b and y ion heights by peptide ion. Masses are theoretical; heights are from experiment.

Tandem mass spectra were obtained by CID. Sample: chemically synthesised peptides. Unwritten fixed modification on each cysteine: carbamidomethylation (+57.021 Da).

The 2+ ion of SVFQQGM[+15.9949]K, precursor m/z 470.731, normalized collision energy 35
147.113 2% = y1
187.108 16% = b2
294.148 2% = y2
304.147 1% = y5^2+
334.176 7% = b3
351.170 8% = y3
377.681 100% = y6^2+
427.215 3% = y7^2+
462.235 16% = b4
479.228 8% = y4
590.293 6% = b5
607.287 30% = y5
754.355 65% = y6
794.350 4% = b7

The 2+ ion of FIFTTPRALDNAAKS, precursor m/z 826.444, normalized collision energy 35
234.145 2% = y2
261.160 7% = b2
305.182 4% = y3
376.219 2% = y4
408.228 4% = b3
473.259 3% = y9^2+
490.262 29% = y5
509.276 3% = b4
521.786 2% = y10^2+
572.309 3% = y11^2+
605.289 6% = y6
610.324 3% = b5
622.833 7% = y12^2+
638.838 3% = b11^2+
674.356 8% = b12^2+
696.367 43% = y13^2+
709.875 4% = b13^2+
718.373 2% = y7
752.910 6% = y14^2+
773.922 6% = b14^2+
789.410 5% = y8
863.477 4% = b7
934.515 4% = b8
945.511 2% = y9
1042.564 44% = y10
1047.599 16% = b9
1143.612 13% = y11
1162.625 79% = b10
1244.659 12% = y12
1276.668 9% = b11
1347.706 31% = b12
1391.728 15% = y13
1418.743 100% = b13

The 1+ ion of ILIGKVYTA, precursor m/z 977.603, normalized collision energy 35
340.259 2% = b3
397.281 4% = b4
525.376 23% = b5
581.329 7% = y5
624.444 100% = b6
638.351 16% = y6
751.435 16% = y7
787.508 96% = b7
864.519 2% = y8
888.555 87% = b8

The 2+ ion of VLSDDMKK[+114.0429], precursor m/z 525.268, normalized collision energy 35
213.160 23% = b2
261.156 8% = y1
300.192 4% = b3
389.251 4% = y2
415.219 3% = b4
419.192 8% = y6^2+
475.734 13% = y7^2+
520.291 2% = y3
635.318 7% = y4
661.286 3% = b6
750.345 10% = y5
789.381 4% = b7
837.377 100% = y6
950.461 3% = y7